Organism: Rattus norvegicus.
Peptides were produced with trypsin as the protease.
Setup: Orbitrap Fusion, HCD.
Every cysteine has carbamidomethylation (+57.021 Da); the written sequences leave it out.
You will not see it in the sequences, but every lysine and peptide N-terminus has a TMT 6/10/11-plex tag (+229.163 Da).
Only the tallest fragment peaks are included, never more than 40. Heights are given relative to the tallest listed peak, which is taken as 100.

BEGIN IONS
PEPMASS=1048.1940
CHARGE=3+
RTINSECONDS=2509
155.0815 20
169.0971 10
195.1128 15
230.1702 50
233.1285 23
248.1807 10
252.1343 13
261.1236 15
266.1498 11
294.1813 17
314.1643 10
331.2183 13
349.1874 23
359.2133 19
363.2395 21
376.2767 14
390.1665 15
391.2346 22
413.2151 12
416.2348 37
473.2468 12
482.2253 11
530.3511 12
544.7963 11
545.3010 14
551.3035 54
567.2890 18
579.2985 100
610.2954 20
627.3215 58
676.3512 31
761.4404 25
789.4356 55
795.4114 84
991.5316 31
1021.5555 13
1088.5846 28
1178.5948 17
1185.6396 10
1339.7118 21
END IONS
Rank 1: EGYPLPYEPPATDGSPGPPPVPAPGPGSGR
Confidence: probable, 90%
Modifications: only the fixed ones
Monoisotopic mass: 3141.5610 Da
Bond coverage: 13 of 29
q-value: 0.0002
Observed mass: 3141.560 Da
Stretches of unproven order: P6-E8, P9-S15, P16-G17, P20-V21, P22-A23, P24-G25, P26-R30
Assigned peaks: 155.0815 is internal PG; 169.0971 is internal PA; 195.1128 is internal PP; 230.1702 is cleaved tag; 233.1285 is internal YP-CO; 252.1343 is internal PGP; 261.1236 is internal YP; 266.1498 is internal PPA; 294.1813 is internal PPV; 314.1643 is y_7²⁺; 331.2183 is a_1; 349.1874 is internal PGPP; 359.2133 is b_1; 390.1665 is internal PYE; 391.2346 is internal PPPV; 416.2348 is b_2; 473.2468 is y_5; 482.2253 is internal PPATD; 544.7963 is y_12²⁺; 545.3010 is y_12²⁺ isotope; 551.3035 is a_3; 579.2985 is b_3; 610.2954 is y_7-NH3; 627.3215 is y_7; 676.3512 is b_4; 761.4404 is a_5; 789.4356 is b_5; 795.4114 is y_9; 991.5316 is y_11; 1088.5846 is y_12; 1178.5948 is b_8; 1185.6396 is y_13; 1339.7118 is y_15